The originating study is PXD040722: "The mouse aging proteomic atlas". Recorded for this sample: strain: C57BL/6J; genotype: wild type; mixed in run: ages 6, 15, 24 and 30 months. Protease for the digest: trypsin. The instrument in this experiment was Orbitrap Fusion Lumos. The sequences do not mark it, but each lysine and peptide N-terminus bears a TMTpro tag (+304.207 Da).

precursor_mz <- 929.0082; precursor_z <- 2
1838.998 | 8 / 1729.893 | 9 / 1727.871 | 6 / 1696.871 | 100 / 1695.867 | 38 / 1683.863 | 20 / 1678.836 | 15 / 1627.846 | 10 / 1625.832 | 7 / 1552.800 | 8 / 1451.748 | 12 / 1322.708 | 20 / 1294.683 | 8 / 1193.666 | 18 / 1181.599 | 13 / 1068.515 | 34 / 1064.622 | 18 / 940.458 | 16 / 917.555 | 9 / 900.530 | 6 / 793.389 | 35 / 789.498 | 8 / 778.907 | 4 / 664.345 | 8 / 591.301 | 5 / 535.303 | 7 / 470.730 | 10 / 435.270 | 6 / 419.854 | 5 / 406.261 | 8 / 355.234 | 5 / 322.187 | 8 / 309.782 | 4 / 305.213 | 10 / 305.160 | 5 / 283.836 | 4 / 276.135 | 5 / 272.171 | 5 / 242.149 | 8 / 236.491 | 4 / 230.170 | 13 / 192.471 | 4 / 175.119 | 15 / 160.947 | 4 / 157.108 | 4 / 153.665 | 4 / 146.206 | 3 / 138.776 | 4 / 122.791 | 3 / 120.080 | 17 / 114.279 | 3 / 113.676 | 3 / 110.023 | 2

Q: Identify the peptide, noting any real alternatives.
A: TEEEFQLLQIFR, probability 99%

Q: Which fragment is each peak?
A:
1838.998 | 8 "unassigned" / 1729.893 | 9 "unassigned" / 1727.871 | 6 "unassigned" / 1696.871 | 100 "unassigned" / 1695.867 | 38 "unassigned" / 1683.863 | 20 "unassigned" / 1678.836 | 15 "unassigned" / 1627.846 | 10 "unassigned" / 1625.832 | 7 "unassigned" / 1552.800 | 8 "unassigned" / 1451.748 | 12 "y11" / 1322.708 | 20 "y10" / 1294.683 | 8 "b8" / 1193.666 | 18 "y9" / 1181.599 | 13 "b7" / 1068.515 | 34 "b6" / 1064.622 | 18 "y8" / 940.458 | 16 "b5" / 917.555 | 9 "y7" / 900.530 | 6 "y7-NH3" / 793.389 | 35 "b4" / 789.498 | 8 "y6" / 778.907 | 4 "unassigned" / 664.345 | 8 "b3" / 591.301 | 5 "unassigned" / 535.303 | 7 "b2" / 470.730 | 10 "unassigned" / 435.270 | 6 "y3" / 419.854 | 5 "unassigned" / 406.261 | 8 "b1" / 355.234 | 5 "internal QLL" / 322.187 | 8 "y2" / 309.782 | 4 "unassigned" / 305.213 | 10 "intact tag" / 305.160 | 5 "y2-NH3" / 283.836 | 4 "unassigned" / 276.135 | 5 "internal FQ" / 272.171 | 5 "unassigned" / 242.149 | 8 "internal QL" / 236.491 | 4 "unassigned" / 230.170 | 13 "unassigned" / 192.471 | 4 "unassigned" / 175.119 | 15 "y1" / 160.947 | 4 "unassigned" / 157.108 | 4 "y1-H2O" / 153.665 | 4 "unassigned" / 146.206 | 3 "unassigned" / 138.776 | 4 "unassigned" / 122.791 | 3 "unassigned" / 120.080 | 17 "imm F" / 114.279 | 3 "unassigned" / 113.676 | 3 "unassigned" / 110.023 | 2 "unassigned"

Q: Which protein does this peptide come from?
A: NLR family member X1 (Nlrx1, Q3TL44), residues 459 to 470.

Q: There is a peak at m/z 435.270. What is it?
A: Ion y3 is the peak at m/z 435.270: the last 3 residues (IFR), charge 1+.